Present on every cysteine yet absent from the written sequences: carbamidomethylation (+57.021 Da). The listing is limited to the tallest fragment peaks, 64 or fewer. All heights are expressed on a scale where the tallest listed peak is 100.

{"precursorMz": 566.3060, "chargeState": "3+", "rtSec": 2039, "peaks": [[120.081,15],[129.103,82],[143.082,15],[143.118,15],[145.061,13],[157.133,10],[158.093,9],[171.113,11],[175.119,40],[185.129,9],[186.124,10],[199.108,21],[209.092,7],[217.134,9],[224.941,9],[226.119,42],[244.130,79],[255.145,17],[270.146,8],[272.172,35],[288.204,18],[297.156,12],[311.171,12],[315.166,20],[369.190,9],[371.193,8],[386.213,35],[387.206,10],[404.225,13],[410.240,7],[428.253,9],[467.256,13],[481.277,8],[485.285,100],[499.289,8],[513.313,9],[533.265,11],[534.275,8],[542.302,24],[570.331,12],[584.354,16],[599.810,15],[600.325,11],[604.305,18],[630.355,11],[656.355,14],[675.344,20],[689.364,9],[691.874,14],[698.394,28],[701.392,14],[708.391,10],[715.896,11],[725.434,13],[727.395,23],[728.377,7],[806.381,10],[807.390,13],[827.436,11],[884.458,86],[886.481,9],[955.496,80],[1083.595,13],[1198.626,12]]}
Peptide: SGVAALDKAGENVVNPR - very strong
Mods: none
Calculated monoisotopic mass: 1695.8904 Da
Precursor error: +3.4 ppm
Intensity explained: 68%
Cleavages seen: 14 of 16
Observed mass: 1695.896 Da
Order not shown by the fragments: S1-G2, A5-L6
Labelled peaks: 143.082 (int. AA), 143.118 (int. VA-CO), 145.061 (b2), 157.133 (int. AL-CO), 158.093 (y1-NH3), 171.113 (int. VA), 175.119 (y1), 185.129 (int. AL), 226.119 (b3-H2O), 244.130 (b3), 255.145 (y2-NH3), 272.172 (y2), 297.156 (b4-H2O), 311.171 (int. VNP), 315.166 (b4), 369.190 (y3-NH3), 371.193 (int. AALD), 386.213 (y3), 410.240 (int. VVNP), 428.253 (int. ALDK), 481.277 (b6-H2O), 485.285 (y4), 499.289 (b6), 542.302 (y10²⁺), 584.354 (y5), 599.810 (y11²⁺), 656.355 (b14²⁺), 691.874 (y13²⁺), 698.394 (y6), 727.395 (y14²⁺), 827.436 (y7), 884.458 (y8), 955.496 (y9), 1083.595 (y10), 1198.626 (y11)

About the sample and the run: Biological source: Streptomyces peucetius subsp. caesius. Digestion was done with trypsin. The peptide ions were fragmented by HCD; the mass spectrometer was Q Exactive HF.